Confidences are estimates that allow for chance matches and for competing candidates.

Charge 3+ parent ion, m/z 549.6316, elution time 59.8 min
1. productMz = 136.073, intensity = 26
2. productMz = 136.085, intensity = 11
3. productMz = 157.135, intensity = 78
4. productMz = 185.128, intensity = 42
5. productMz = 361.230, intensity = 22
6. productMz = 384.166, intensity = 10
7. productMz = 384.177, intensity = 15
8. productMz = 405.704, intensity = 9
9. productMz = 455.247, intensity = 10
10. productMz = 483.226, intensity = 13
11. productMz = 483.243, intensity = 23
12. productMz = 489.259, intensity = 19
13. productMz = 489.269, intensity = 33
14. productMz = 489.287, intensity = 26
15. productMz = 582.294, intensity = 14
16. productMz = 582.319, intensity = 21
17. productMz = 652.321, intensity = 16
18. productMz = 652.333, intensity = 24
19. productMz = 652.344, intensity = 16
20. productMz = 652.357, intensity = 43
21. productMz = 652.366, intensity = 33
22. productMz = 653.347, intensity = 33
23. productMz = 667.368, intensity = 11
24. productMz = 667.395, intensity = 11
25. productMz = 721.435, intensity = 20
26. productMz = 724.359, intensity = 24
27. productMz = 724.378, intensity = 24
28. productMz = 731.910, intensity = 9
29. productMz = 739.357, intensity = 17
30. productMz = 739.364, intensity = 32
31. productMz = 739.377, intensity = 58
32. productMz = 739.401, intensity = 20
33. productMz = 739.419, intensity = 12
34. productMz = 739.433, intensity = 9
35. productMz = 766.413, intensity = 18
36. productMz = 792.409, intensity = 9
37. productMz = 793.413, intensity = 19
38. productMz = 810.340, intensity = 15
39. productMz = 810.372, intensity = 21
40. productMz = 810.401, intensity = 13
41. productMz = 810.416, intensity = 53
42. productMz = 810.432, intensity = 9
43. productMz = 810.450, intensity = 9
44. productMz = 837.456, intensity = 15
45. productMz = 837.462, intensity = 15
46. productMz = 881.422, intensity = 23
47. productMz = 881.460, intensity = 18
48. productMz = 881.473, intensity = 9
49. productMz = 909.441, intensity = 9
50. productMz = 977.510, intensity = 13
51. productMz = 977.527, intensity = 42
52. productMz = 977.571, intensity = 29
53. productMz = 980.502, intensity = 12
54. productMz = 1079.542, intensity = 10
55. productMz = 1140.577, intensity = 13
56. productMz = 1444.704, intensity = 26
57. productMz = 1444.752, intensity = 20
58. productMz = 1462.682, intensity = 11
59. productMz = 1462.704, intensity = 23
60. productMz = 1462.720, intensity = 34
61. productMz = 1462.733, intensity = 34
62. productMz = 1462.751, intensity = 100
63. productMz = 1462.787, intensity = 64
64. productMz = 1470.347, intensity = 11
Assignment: [Dimethyl]-ALPEEVVAASYQVSR
Confidence: 40%
Runners-up: none of these, probability 60%
Precursor neutral mass: 1645.873 Da
Peak labels: y4 489.269, y5 652.344, y6 739.377, y7 810.416, y7^2 405.704, y8 881.460, y9 980.502, b6 667.368, b8 837.462, y7-H2O 792.409, b10-H2O 977.527, b11-H2O 1140.577, imm Y 136.073

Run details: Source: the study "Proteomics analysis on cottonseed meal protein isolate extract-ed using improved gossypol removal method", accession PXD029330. Sample origin: Gossypium hirsutum. The study developed an alkaline extraction with an acidified ethanol gossypol-removal step to make a cottonseed meal protein isolate fit for human food. Label-free shotgun proteomics compared the isolate before and after gossypol removal, with three biological replicates each. Digestibility fractions from an in vitro pepsin and trypsin/chymotrypsin assay were also profiled. The digesting enzyme was trypsin. Data were collected on TripleTOF 6600.